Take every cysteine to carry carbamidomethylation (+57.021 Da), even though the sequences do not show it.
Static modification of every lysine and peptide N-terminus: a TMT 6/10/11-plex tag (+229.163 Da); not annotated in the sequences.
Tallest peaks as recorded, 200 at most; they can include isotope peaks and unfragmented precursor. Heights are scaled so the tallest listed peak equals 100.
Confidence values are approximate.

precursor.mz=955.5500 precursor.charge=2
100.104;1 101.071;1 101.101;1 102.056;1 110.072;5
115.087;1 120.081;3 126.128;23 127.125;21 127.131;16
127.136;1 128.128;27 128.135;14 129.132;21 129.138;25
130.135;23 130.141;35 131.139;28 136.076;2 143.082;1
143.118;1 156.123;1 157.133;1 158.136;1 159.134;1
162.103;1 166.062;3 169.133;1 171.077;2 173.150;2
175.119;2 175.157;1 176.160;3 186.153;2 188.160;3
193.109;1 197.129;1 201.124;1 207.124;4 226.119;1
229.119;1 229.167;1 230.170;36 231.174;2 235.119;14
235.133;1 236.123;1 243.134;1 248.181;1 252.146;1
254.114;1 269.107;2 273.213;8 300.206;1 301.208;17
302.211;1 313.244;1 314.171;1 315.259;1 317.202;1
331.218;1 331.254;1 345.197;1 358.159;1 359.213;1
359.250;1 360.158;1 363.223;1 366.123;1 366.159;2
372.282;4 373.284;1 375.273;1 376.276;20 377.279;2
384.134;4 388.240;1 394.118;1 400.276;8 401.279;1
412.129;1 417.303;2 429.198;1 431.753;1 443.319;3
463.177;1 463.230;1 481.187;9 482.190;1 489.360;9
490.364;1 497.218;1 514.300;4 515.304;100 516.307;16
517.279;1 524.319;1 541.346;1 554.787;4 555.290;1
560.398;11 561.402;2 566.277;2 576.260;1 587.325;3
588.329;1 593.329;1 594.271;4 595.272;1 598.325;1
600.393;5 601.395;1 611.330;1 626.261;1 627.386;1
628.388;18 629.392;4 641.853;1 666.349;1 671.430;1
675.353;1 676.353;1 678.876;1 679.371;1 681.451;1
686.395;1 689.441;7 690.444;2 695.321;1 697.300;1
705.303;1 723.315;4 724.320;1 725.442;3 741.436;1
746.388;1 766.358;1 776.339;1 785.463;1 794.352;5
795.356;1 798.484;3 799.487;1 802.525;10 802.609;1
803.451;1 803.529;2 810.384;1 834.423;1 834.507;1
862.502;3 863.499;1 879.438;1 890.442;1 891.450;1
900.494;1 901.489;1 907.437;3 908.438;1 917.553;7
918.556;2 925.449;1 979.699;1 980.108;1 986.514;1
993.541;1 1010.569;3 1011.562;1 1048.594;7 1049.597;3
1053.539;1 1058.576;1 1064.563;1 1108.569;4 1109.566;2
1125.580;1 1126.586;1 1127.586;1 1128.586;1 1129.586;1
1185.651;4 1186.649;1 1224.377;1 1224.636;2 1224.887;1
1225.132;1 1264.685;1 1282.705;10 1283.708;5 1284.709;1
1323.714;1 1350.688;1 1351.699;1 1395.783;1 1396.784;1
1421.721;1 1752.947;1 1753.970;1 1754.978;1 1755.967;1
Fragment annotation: 102.056 (Imm-E); 110.072 (Imm-H); 126.128 (tag reporter); 127.125 (tag reporter); 127.131 (tag reporter); 127.136 (tag reporter); 128.128 (tag reporter); 128.135 (tag reporter); 129.132 (tag reporter); 129.138 (tag reporter); 130.135 (tag reporter); 130.141 (tag reporter); 131.139 (tag reporter); 201.124 (internal DI-CO); 207.124 (internal PH-CO); 229.119 (internal DI); 230.170 (cleaved tag); 231.174 (cleaved tag M+1); 235.119 (internal PH); 236.123 (internal PH M+1); 243.134 (internal IE); 269.107 (internal HM); 273.213 (a1); 301.208 (b1); 302.211 (b1 M+1); 314.171 (internal IEA); 358.159 (internal DIE); 359.250 (y1-NH3); 360.158 (internal MDI); 366.159 (internal PHM); 372.282 (a2); 373.284 (a2 M+1); 376.276 (y1); 377.279 (y1 M+1); 384.134 (internal HMD); 400.276 (b2); 401.279 (b2 M+1); 429.198 (internal DIEA); 431.753 (b6²⁺); 463.230 (internal DIPH); 481.187 (internal PHMD); 482.190 (internal PHMD M+1); 489.360 (y2); 490.364 (y2 M+1); 497.218 (internal HMDI); 515.304 (b3); 516.307 (b3 M+1); 554.787 (b8²⁺); 555.290 (b8²⁺ M+1); 560.398 (y3); 561.402 (y3 M+1); 593.329 (y8²⁺); 594.271 (internal PHMDI); 595.272 (internal PHMDI M+1); 600.393 (a4); 601.395 (a4 M+1); 611.330 (b9²⁺); 628.388 (b4); 629.392 (b4 M+1); 641.853 (y9²⁺); 671.430 (y4-H2O); 689.441 (y4); 690.444 (y4 M+1); 723.315 (internal PHMDIE); 724.320 (internal PHMDIE M+1); 725.442 (b5); 802.525 (y5); 803.529 (y5 M+1); 834.507 (a6); 862.502 (b6); 863.499 (b6 M+1); 917.553 (y6); 918.556 (y6 M+1); 993.541 (b7); 1048.594 (y7); 1049.597 (y7 M+1); 1108.569 (b8); 1109.566 (b8 M+1); 1185.651 (y8); 1186.649 (y8 M+1); 1264.685 (y9-H2O); 1282.705 (y9); 1283.708 (y9 M+1); 1284.709 (y9 M+2); 1350.688 (b10); 1351.699 (b10 M+1); 1395.783 (y10); 1396.784 (y10 M+1); 1421.721 (b11)
Likeliest peptide: AVDIPHMDIEALK - 99%
PTMs: only the fixed ones
Elemental formula: C80[13C]8H146N18[15N]2O24S
Share of listed intensity explained: 85%
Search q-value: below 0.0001
Protein match: Large ribosomal subunit protein uL1 (Rpl10a, P53026)
Species: Mus musculus

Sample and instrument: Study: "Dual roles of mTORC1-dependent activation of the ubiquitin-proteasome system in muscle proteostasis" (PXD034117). Species sampled: Mus musculus. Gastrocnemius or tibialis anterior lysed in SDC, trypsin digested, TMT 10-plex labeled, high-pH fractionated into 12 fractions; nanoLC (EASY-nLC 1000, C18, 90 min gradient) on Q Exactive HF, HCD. The sample: material: skeletal muscle. Proteolytic enzyme: trypsin. These spectra were measured on Q Exactive HF.